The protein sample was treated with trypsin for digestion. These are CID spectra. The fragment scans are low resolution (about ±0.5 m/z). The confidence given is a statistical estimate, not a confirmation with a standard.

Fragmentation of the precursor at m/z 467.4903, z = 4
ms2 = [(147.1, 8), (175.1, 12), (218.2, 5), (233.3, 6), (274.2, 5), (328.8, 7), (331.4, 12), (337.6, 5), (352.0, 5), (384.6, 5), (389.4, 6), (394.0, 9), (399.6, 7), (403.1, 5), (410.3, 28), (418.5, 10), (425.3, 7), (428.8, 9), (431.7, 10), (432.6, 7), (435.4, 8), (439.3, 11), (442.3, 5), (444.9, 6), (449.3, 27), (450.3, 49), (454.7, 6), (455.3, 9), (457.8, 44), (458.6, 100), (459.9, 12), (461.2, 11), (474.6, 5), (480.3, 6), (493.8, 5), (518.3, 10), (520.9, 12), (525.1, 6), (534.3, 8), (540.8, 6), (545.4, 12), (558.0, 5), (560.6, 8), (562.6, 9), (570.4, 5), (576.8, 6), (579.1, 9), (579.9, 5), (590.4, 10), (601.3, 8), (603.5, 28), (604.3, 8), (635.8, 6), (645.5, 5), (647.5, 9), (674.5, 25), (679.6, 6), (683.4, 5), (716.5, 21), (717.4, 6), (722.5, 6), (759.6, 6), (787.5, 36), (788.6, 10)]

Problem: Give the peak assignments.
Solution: y1 (175.1), y7 (787.5), y8 2+ (458.6), y10 2+ (601.3), b9 2+ (540.8), b10 2+ (590.4), b11 3+ (431.7), y4-H2O (442.3), b4-NH3 (449.3), y7 iso1 (788.6)

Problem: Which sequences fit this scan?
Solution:
  LNTHSNRQEVLDAVDR	probable

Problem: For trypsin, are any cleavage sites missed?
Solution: 1; cleavage was missed after R7.

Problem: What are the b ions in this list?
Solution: b9, b10 and b11.

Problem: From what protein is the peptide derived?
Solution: Collagen alpha-3(VI) chain (CGI_10025212, K1QT65), residues 129 to 144 (not unique: other genes encoding it, 1).